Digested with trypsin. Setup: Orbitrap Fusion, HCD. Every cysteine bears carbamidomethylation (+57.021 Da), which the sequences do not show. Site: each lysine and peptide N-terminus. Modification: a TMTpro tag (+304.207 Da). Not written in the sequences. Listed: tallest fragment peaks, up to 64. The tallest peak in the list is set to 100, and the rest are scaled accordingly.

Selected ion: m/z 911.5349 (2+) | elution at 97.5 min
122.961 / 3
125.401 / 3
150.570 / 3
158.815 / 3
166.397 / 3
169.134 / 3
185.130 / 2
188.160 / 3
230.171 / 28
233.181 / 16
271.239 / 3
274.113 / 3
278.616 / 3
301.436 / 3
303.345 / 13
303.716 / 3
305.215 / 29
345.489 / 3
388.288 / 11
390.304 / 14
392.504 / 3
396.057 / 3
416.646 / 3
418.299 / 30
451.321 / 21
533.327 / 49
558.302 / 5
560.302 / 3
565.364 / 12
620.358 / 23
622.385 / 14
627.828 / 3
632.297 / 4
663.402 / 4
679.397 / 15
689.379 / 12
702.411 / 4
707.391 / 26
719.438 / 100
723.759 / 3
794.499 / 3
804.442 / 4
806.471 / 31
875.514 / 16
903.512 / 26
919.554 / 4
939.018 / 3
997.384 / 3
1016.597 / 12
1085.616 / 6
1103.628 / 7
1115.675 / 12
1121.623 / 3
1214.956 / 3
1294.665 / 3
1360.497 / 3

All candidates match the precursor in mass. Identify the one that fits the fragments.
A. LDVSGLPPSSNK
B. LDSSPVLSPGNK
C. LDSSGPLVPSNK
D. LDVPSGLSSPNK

B
Matched fragment ions of the b and y series: 6 for A, 15 for B, 7 for C and 4 for D.

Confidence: 0.99
Ions assigned:
whole tag 305.22
a1 390.30
b1 418.30
y1 451.32
b2 533.33
y2 565.36
b3 620.36
y3 622.39
a4 679.40
b4-H2O 689.38
y4-NH3 702.41
b4 707.39
y4 719.44
b5 804.44
y5 806.47
a6 875.51
b6 903.51
y6 919.55
b7 1016.60
b8-H2O 1085.62
b8 1103.63
y8 1115.68